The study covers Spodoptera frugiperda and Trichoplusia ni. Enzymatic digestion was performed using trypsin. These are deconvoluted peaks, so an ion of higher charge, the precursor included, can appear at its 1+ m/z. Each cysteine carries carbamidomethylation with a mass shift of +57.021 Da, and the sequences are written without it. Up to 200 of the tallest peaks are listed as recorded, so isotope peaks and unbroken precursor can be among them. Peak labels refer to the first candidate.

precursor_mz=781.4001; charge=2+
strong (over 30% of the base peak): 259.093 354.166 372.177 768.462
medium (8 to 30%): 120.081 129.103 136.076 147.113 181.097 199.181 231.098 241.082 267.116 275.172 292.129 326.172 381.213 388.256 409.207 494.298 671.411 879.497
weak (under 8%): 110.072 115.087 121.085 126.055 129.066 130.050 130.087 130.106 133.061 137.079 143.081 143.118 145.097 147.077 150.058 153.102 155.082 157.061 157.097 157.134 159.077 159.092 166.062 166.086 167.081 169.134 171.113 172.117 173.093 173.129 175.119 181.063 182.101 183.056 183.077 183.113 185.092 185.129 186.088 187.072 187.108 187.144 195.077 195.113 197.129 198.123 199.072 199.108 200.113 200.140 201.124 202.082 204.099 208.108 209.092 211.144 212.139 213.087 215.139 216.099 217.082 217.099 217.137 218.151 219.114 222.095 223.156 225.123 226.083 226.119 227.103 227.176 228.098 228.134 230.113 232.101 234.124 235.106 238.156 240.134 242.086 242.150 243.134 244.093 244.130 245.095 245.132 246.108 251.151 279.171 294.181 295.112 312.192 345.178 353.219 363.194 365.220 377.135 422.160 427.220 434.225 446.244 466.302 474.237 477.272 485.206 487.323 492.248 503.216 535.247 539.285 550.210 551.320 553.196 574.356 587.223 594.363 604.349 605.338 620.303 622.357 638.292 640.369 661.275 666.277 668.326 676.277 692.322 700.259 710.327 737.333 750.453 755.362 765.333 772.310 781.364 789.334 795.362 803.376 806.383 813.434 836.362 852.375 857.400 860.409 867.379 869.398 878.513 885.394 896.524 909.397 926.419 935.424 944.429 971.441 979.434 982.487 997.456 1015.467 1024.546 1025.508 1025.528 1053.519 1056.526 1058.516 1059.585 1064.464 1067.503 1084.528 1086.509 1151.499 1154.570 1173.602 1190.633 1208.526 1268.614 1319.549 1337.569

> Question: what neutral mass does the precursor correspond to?
A neutral mass of 1560.786 Da follows from (m/z − 1.00728) × 2.

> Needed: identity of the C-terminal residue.
It is lysine (K).

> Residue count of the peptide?
14 residues long.

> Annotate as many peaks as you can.
147.113 = y1, 218.151 = y2, 275.172 = y3, 388.256 = y4, 487.323 = y5, 574.356 = y6, 671.411 = y7, 768.462 = y8, 896.524 = y9, 1059.585 = y10, 1190.633 = y11, 259.093 = b2, 372.177 = b3, 503.216 = b4, 666.277 = b5, 129.103 = y1-H2O, 130.087 = y1-NH3, 200.140 = y2-H2O, 201.124 = y2-NH3, 750.453 = y8-H2O, 878.513 = y9-H2O, 879.497 = y9-NH3, 1173.602 = y11-NH3, 241.082 = b2-H2O, 354.166 = b3-H2O, 485.206 = b4-H2O, 231.098 = a2, 129.066 = internal GA, 143.118 = internal LG-CO, 157.097 = internal PS-CO, 167.081 = internal PS-H2O, 171.113 = internal LG, 185.092 = internal PS, 187.108 = internal SV, 195.113 = internal PP, 198.123 = internal QP-CO, 215.139 = internal EL-CO, 217.137 = internal LM-CO, 225.123 = internal EL-H2O, 226.119 = internal QP, 242.150 = internal LGA, 243.134 = internal EL, 245.132 = internal LM, 267.116 = internal MY-CO, 292.129 = internal YQ, 295.112 = internal MY, 381.213 = internal PPSV, 494.298 = internal PPSVL, 551.320 = internal PPSVLG, 136.076 = imm Y, 130.106 = y1-H2O 13C, 137.079 = imm Y 13C, 172.117 = internal LG 13C, 232.101 = a2 13C, 242.086 = b2-H2O 13C

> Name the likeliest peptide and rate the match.
* EELMYQPPSVLGAK: 0.99

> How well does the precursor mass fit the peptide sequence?
Against the calculated m/z of 781.4002, the error is -0.1 ppm.

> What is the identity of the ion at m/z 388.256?
Ion: y4. m/z: 388.256. Corresponds to the last 4 residues (LGAK), charge 1+.